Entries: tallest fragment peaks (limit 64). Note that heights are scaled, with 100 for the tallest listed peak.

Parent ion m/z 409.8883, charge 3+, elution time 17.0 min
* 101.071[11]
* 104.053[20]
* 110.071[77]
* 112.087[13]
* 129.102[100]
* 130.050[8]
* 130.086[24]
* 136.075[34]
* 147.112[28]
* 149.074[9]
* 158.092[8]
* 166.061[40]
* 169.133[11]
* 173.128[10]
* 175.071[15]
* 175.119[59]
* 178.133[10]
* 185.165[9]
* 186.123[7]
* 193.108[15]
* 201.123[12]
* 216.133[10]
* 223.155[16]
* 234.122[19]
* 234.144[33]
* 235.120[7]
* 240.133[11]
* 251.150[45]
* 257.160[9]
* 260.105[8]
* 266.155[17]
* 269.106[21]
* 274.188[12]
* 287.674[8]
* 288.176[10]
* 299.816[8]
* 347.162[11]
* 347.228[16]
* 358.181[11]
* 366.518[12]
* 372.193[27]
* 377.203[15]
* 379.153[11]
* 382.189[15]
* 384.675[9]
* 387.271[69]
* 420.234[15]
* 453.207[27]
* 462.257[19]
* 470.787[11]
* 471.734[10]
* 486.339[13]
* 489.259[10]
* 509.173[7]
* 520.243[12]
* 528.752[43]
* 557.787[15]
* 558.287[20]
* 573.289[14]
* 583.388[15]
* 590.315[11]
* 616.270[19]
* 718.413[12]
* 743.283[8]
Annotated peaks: 147.112 [y_1], 234.144 [y_2], 347.228 [y_3], 462.257 [y_4], 590.315 [y_5], 718.413 [y_6], 489.259 [y_8²⁺], 557.787 [y_9²⁺], 372.193 [y_9³⁺], 251.150 [b_2], 382.189 [b_3], 129.102 [y_1-H2O], 130.086 [y_1-NH3], 216.133 [y_2-H2O], 573.289 [y_5-NH3], 223.155 [a_2], 101.071 [immonium Q], 104.053 [immonium M], 110.071 [immonium H], 558.287 [y_9²⁺+i]
Likeliest peptide: IHMQKQDLSK (99%)
Mods: none; Chemical formula: C52H90N16O16S; Precursor error: -0.9 ppm; Explained intensity: 42%; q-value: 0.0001; From protein: Ribosome production factor 2 homolog (RPF2, Q9H7B2); Location: 266-275

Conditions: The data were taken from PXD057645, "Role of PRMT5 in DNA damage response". Source species: Homo sapiens. The digestion used trypsin. MS/MS on Orbitrap Exploris 240, fragmentation by HCD.